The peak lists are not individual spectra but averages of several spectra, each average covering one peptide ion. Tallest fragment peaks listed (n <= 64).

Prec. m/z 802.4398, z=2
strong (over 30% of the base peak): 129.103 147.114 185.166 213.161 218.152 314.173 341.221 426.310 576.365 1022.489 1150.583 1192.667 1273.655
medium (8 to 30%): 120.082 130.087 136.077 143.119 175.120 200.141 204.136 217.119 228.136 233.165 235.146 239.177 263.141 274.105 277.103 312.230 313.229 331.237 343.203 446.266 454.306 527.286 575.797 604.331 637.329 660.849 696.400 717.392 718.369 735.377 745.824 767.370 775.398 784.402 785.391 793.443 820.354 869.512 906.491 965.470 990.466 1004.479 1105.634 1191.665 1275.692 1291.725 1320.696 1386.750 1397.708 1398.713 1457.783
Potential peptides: {"GLLGIKGTEMSADIAK": 0.99}
Modified residues: none
Molecular formula: C69H122N18O23S
Cleavages seen: 12 of 15
Source protein: Periplasmic pH-dependent serine endoprotease DegQ (degQ, P39099)
Position in protein: 267-282
Order taken from the database: G1-L2, T8-E9, S11-A12
Peak identities: 129.103 y1-H2O, 1022.489 y10, 341.221 b4, 147.114 y1, 218.152 y2, 1150.583 y11, 1273.655 b13, 426.310 a5, 313.229 y3-H2O, 331.237 y3, 575.797 y11 2+, 130.087 y1-NH3, 717.392 y14 2+, 454.306 b5, 793.443 prec-H2O 2+, 660.849 y13 2+, 143.119 a2, 1320.696 y13, 200.141 y2-H2O, 637.329 b13 2+, 446.266 y4, 869.512 b9, 1004.479 y10-H2O, 735.377 y7, 1386.750 b14, 1457.783 b15, 274.105 internal SAD, 965.470 y9, 604.331 y6

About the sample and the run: Sample organism: Escherichia coli. Fragmentation mode: HCD.